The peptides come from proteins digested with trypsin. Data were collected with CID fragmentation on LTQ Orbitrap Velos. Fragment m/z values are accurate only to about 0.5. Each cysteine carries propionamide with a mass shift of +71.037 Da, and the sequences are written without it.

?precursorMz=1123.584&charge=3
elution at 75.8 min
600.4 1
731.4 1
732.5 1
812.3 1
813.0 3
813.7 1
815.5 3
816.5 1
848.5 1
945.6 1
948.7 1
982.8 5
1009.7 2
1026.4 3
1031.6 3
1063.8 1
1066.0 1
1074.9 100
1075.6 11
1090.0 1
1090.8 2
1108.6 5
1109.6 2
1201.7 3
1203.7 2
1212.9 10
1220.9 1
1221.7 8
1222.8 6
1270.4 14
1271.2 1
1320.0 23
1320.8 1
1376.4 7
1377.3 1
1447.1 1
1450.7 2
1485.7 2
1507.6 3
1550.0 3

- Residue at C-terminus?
  Arginine, R.

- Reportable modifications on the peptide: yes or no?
  None.

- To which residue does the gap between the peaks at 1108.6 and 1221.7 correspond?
  Between the peaks lies a gap of 113.1, matching leucine or isoleucine (L/I), for which the residue mass is 113.1.

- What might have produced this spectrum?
  ELLDFIVDYLPSPLERPAVAVTDAQTDQPR
Assignment confidence: 99%

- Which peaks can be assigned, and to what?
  {"813.0": "y15^2+", "815.5": "y7", "816.5": "y7 iso1", "945.6": "b8", "982.8": "y18^2+", "1031.6": "y9", "1074.9": "y20^2+", "1108.6": "b9", "1109.6": "b9 iso1", "1201.7": "y11", "1212.9": "y22^2+", "1221.7": "b10", "1222.8": "b10 iso1", "1270.4": "y23^2+", "1320.0": "y24^2+", "1376.4": "y25^2+", "1507.6": "y27^2+"}